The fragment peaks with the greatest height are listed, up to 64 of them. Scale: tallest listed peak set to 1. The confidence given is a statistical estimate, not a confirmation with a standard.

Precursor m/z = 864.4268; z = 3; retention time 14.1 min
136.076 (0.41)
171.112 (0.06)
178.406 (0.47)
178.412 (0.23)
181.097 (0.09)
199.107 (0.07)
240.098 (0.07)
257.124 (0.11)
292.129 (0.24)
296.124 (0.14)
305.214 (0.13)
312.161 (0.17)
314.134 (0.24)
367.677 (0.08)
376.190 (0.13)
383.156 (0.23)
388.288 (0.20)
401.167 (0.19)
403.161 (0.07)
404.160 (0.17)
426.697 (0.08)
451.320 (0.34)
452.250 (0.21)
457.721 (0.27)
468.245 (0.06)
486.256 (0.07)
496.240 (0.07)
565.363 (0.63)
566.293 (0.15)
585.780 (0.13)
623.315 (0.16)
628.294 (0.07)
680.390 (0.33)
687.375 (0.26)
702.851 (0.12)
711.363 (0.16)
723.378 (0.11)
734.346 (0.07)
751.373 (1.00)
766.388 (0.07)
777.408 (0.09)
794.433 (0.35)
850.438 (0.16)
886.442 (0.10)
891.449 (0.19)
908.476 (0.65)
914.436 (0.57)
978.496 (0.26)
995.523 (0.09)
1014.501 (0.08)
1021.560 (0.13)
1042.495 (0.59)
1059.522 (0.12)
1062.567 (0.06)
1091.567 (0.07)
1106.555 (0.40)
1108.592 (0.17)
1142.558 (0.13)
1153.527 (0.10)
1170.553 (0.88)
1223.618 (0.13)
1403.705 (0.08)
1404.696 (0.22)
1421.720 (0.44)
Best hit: (+304.21)-M(+15.99)NGQYQQPTDSLNNDNK(+304.21) 0.99
Modified residues: a TMTpro tag on the N-terminus, oxidation on M1 and a TMTpro tag on K17 | Elemental formula: C95[13C]14H173N27[15N]4O39S | Theoretical neutral mass: 2590.2579 Da | Mass error: +0.3 ppm | Share of listed intensity explained: 80% | Bonds covered: 15 of 16 | Protein match: Ubiquitin carboxyl-terminal hydrolase 22 (USP22, Q9UPT9) | Position in protein: 446-462 | Species: Homo sapiens | Neutral mass: 2590.259 Da | Order not shown by the fragments: P8-T9
What each peak is:
ion	m/z
Y immonium	136.08
internal PT-28	171.11
internal PT-18	181.10
internal PT	199.11
internal QQ	257.12
internal QY	292.13
internal PTD-18	296.12
intact tag	305.21
internal PTD	314.13
internal PTDS	401.17
y1	451.32
b1	452.25
y2	565.36
b2	566.29
b3	623.32
internal PTDSLN	628.29
y3	680.39
b4-64	687.38
y10-17(2+)	702.85
y10(2+)	711.36
a4	723.38
b4-17	734.35
b4	751.37
y11-18(2+)	766.39
y4-17	777.41
y4	794.43
b5-64	850.44
a5	886.44
y5-17	891.45
y5	908.48
b5	914.44
b6-64	978.50
a6	1014.50
y6	1021.56
b6	1042.50
y7-17	1091.57
b7-64	1106.56
y7	1108.59
a7	1142.56
b7-17	1153.53
b7	1170.55
y8	1223.62
y10-18	1403.71
y10-17	1404.70
y10	1421.72

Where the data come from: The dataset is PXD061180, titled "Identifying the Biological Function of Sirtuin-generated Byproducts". Organism: Homo sapiens. Sample details: strain: HCT116; material: cell lysate; extract: soluble fraction after 48-58 °C heat gradient; multiplexed treatments: water control, O-acetyl-ADP-ribose, ADP-ribose, nicotinamide, NAD, AMP (1 mM each). The peptides result from digestion with trypsin. Fragmentation by HCD; spectra measured on Orbitrap Fusion Lumos.